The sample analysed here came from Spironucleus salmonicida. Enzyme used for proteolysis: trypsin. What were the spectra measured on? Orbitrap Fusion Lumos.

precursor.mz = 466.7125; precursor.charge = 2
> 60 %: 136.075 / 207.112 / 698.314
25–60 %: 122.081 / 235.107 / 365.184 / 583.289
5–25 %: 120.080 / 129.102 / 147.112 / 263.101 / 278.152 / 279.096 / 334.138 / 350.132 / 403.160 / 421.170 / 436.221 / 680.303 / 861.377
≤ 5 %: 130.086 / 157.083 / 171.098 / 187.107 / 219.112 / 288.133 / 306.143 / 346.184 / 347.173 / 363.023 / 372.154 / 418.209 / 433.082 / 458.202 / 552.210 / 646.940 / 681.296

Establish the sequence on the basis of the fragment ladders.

The precursor ion (m/z 466.7125, charge 2+) has a neutral mass of 931.410 Da.

We read the y series from the C-terminus, starting from water plus a proton (19.018):
y1 147.112: +128.094 = K
y2 278.152: +131.040 = M
y3 365.184: +87.032 = S
y4 436.221: +71.037 = A
y5 583.289: +147.068 = F
y6 698.314: +115.025 = D
y7 861.377: +163.063 = Y
From the final y ion to the full peptide (MH+): 71.04 = A

b series read N-terminus first; origin at a proton (1.007):
b2 235.107: +234.100 = possibly A + Y, or F + S, or H + P
b3 350.132: +115.025 = D

Record: peptide AYDFASMK, matched; mass 931.411 Da, calculated.

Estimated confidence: confident, 99%
Peak identities: 120.080: F immonium, 129.102: y1-H2O, 130.086: y1-NH3, 136.075: Y immonium, 147.112: y1, 207.112: a2, 219.112: int. FA, 235.107: b2, 263.101: int. DF, 278.152: y2, 279.096: int. YD, 288.133: int. FAS-H2O, 306.143: int. FAS, 334.138: int. DFA, 347.173: y3-H2O, 350.132: b3, 365.184: y3, 418.209: y4-H2O, 421.170: int. DFAS, 436.221: y4, 458.202: prec-NH3^2, 583.289: y5, 680.303: y6-H2O, 698.314: y6, 861.377: y7